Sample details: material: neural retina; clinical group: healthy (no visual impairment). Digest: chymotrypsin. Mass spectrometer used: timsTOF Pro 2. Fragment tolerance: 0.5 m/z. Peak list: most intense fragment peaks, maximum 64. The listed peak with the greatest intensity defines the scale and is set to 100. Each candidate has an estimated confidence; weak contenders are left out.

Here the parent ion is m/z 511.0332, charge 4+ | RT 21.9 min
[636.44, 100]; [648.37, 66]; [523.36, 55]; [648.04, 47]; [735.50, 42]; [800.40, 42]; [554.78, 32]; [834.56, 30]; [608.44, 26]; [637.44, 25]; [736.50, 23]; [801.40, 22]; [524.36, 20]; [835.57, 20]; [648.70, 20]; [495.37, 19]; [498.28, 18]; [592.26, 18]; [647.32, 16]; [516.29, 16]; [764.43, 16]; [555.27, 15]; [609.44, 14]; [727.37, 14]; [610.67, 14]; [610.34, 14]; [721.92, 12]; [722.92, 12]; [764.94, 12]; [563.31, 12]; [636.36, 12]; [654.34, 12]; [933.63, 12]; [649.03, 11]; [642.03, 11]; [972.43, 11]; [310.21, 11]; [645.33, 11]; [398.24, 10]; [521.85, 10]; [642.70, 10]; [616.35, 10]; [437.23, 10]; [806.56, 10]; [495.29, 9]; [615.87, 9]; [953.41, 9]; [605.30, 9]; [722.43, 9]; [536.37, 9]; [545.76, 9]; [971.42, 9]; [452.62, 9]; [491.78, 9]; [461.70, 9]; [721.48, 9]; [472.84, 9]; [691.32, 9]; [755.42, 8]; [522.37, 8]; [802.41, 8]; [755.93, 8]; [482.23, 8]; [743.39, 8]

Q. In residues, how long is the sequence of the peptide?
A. Its length is 19 residues.

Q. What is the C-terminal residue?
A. The residue is tyrosine (Y).

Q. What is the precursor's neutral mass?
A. Neutral mass: 2040.104 Da; formula: (m/z − 1.00728) × 4.

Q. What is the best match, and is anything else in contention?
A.
1) VLRPGLVVVHAEDGTTSKY, probability 99%

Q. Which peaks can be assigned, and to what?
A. 310.21 y2; 495.37 a5; 498.28 y4; 523.36 b5; 524.36 b5 iso1; 554.78 y10 2+; 636.44 b6; 637.44 b6 iso1; 648.37 y18 3+; 721.92 b14 2+; 735.50 b7; 736.50 b7 iso1; 834.56 b8; 835.57 b8 iso1; 933.63 b9; 971.42 y9

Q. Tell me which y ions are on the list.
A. y2, y4, y9, y10 and y18.

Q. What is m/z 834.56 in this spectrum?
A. m/z 834.56 corresponds to b8, i.e. the first 8 residues (VLRPGLVV), charge 1+.

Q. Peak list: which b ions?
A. b5, b6, b7, b8, b9 and b14.

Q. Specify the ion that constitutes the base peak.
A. Peak at m/z 636.44, assigned b6: the first 6 residues (VLRPGL), charge 1+.